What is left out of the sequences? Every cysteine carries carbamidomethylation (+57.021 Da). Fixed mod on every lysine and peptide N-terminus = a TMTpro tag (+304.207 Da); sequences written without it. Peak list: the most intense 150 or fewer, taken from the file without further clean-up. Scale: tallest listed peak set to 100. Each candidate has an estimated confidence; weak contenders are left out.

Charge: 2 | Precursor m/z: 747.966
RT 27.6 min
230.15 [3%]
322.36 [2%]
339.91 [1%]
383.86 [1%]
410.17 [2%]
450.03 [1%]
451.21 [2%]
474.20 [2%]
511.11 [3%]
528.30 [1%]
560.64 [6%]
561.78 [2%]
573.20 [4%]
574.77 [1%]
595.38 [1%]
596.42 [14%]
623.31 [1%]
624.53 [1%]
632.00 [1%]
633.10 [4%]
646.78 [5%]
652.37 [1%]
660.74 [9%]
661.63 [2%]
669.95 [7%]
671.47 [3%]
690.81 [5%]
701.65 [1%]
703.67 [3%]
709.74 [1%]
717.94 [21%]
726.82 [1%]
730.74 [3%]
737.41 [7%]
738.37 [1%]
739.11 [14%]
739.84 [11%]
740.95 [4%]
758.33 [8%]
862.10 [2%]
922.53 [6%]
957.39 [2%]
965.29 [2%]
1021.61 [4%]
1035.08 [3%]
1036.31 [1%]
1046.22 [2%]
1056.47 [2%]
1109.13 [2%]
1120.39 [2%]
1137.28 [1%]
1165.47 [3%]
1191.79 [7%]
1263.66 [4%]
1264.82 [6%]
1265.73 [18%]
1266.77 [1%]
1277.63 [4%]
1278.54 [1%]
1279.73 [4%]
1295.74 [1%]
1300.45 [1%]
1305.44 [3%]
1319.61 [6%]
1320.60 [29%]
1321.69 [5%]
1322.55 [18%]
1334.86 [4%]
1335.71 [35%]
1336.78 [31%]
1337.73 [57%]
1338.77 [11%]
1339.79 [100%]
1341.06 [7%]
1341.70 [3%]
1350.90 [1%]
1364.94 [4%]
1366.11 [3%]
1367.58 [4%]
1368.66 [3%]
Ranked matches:
1. KGQVVAER - very strong
Modifications: only the fixed ones
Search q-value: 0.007
From protein: Isoform 5 of Coronin-6 (CORO6, Q6QEF8-5)
Location: 206-213
Neutral mass: 1493.917 Da
Residues the ladder does not order: G2-Q3, V5-A6
Ion assignments:
y5: 573.20
b6(2+): 596.42
b7(2+): 660.74
b1: 737.41
b1 iso1: 738.37
parent-H2O(2+): 739.11
parent-NH3(2+): 739.84
y7: 758.33
b3: 922.53
b4: 1021.61
b6: 1191.79
b7: 1320.60
b7 iso1: 1321.69

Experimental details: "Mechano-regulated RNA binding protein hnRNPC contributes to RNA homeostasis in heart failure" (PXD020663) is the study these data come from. The specimen is from Homo sapiens. The sample was digested using trypsin. Instrument used: Orbitrap Fusion Lumos. Fragmentation used: CID. Expect fragment mass errors of up to 0.5 m/z.